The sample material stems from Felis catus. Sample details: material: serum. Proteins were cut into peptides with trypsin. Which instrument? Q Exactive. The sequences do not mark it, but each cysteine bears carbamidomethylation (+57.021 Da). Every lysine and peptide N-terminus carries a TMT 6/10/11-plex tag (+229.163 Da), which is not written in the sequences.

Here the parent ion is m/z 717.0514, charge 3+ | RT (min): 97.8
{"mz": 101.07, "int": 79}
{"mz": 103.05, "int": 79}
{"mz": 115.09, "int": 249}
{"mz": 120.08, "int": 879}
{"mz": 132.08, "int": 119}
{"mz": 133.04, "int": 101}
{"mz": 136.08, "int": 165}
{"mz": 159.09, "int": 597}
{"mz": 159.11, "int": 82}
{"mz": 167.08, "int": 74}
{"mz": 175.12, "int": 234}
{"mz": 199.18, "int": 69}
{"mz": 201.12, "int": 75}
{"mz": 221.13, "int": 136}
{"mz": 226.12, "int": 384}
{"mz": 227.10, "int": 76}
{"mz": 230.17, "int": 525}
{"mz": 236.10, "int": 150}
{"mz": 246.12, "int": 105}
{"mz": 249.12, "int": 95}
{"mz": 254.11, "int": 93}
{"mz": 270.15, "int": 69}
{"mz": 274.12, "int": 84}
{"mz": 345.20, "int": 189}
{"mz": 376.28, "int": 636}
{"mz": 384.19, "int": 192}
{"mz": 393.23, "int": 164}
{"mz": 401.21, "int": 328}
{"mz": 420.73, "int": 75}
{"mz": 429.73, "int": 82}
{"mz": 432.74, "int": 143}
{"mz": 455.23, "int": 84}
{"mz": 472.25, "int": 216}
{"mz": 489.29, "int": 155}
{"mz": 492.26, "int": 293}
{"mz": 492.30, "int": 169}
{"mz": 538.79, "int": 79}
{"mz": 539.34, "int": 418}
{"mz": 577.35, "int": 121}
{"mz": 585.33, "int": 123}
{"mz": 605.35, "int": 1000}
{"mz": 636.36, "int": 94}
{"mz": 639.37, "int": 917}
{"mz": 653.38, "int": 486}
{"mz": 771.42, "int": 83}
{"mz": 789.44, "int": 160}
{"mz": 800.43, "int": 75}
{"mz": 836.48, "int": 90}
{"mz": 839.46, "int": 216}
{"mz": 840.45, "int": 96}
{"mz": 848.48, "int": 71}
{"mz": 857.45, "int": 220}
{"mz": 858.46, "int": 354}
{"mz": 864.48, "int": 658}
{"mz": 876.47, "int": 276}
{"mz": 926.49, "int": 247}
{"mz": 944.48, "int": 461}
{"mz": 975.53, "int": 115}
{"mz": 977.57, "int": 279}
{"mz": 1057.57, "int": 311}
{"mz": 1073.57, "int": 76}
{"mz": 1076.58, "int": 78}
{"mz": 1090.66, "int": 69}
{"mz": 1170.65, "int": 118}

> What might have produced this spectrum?
DFLPSSVTFSWNYK (99%)

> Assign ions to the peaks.
376.28: y1, 539.34: y2, 653.38: y3, 839.46: y4, 926.49: y5, 1073.57: y6, 345.20: b1, 492.26: b2, 605.35: b3, 789.44: b5, 876.47: b6, 975.53: b7, 1076.58: b8, 636.36: y3-NH3, 771.42: b5-H2O, 858.46: b6-H2O, 577.35: a3, 201.12: internal VT, 221.13: internal TF-CO, 246.12: internal SW-CO, 249.12: internal TF, 274.12: internal SW, 120.08: imm. F, 136.08: imm. Y, 159.09: imm. W, 230.17: whole tag

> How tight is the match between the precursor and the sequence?
The calculated m/z is 717.0505, so the error is +1.2 ppm.

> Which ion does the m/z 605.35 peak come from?
The ion observed at m/z 605.35 is b3. It represents the first 3 residues (DFL), charge 1+.

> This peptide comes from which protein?
Ig-like domain-containing protein (A0ABI7Y275), residues 7 to 20.